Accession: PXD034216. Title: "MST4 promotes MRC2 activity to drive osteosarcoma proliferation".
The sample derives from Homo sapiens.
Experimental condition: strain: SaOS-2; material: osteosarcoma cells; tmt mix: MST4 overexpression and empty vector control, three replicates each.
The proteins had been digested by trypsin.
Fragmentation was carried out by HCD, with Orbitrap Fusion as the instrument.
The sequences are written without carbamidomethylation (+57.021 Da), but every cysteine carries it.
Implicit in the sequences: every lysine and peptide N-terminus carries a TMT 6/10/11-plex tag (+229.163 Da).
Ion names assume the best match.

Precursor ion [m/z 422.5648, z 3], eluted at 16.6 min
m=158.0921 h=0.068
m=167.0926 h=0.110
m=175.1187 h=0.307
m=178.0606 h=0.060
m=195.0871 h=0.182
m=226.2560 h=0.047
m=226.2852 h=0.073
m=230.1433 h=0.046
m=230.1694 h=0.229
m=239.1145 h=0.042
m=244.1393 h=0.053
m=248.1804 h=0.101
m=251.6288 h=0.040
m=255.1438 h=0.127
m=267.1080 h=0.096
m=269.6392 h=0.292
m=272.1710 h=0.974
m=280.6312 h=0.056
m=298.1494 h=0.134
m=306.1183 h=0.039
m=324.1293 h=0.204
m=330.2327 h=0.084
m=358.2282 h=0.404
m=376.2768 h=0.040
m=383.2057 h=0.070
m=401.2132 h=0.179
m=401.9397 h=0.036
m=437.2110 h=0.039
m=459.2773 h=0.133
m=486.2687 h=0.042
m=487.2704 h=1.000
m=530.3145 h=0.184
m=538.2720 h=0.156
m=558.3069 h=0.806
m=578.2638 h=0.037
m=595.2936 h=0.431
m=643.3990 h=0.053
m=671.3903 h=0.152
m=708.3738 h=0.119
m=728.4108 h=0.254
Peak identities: y1 +R (175.1187), y2 +P (272.1710), y3 +E (401.2132), y4 +H (538.2720), y4++ (269.6392), y5 +G (595.2936), y5++ (298.1494), y6 +L (708.3738), b1 +Q (358.2282), b2 +E (487.2704), b3 +A (558.3069), b4 +L (671.3903), b5 +G (728.4108), y1-NH3 (158.0921), y2-NH3 (255.1438), y3-H2O (383.2057), y5-NH3 (578.2638), a1 (330.2327), a2 (459.2773), a3 (530.3145), a4 (643.3990), GH-CO internal (167.0926), GH internal (195.0871), HE-CO internal (239.1145), HE internal (267.1080), GHE-H2O internal (306.1183), GHE internal (324.1293), LGHE internal (437.2110), intact tag (230.1694)
Ranking:
#1 QEALGHEPR, 99%
Modifications: only the fixed ones | Theoretical neutral mass: 1264.6727 Da | Precursor mass error: -0.1 ppm | Matched intensity: 92% | Organism: Homo sapiens | Order taken from the database: none